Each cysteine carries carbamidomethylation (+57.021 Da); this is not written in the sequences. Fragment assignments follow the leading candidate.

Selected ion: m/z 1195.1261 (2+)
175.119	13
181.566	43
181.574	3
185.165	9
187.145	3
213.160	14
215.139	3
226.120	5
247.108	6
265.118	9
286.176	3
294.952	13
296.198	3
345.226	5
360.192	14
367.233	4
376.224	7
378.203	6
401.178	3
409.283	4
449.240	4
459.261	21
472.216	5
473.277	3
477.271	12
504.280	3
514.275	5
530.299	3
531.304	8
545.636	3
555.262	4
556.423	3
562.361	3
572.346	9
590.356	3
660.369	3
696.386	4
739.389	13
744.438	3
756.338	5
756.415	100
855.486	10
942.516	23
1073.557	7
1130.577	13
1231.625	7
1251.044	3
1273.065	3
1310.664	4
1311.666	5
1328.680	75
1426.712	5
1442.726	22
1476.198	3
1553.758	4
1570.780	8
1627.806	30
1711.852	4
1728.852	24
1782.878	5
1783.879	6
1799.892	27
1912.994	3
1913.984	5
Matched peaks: y1+ +R at 175.119, y2+ +K[Acetyl] at 345.226, y3+ +W at 531.304, y5+ +PQ at 756.415, y6+ +V at 855.486, y7+ +S at 942.516, y8+ +M at 1073.557, y9+ +G at 1130.577, y10+ +T at 1231.625, y11+ +P at 1328.680, y12+ +N at 1442.726, y13+ +Q at 1570.780, y14+ +G at 1627.806, y15+ +T at 1728.852, y16+ +A at 1799.892, b2+ +VL at 213.160, b3+ +Y at 376.224, b4+ +T at 477.271, b5+ +I at 590.356, y3-NH3+ at 514.275, y5-NH3+ at 739.389, y11-H2O+ at 1310.664, y13-NH3+ at 1553.758, b4-H2O+ at 459.261, b5-H2O+ at 572.346, a2+ at 185.165, a5+ at 562.361, internal TI-CO at 187.145, internal TI at 215.139, internal PQ at 226.120, internal YT-H2O at 247.108, internal YT at 265.118, internal TIA at 286.176, internal LYT-H2O at 360.192, internal LYT at 378.203, internal TGQN at 401.178, internal YTIA at 449.240, y11-H2O+ isotope at 1311.666
First choice: VLYTIATGQNPTGMSVPQWK[Acetyl]R
Probability correct: 99%
Precursor mass error: +4.9 ppm | Intensity explained: 79% | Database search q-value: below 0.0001 | Order not fixed by the main ion series: V1-L2, P17-Q18

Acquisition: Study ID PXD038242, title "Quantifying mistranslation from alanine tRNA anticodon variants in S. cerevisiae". The sample was obtained from Saccharomyces cerevisiae. The digesting enzyme was trypsin. Which instrument and fragmentation? Orbitrap Eclipse and HCD.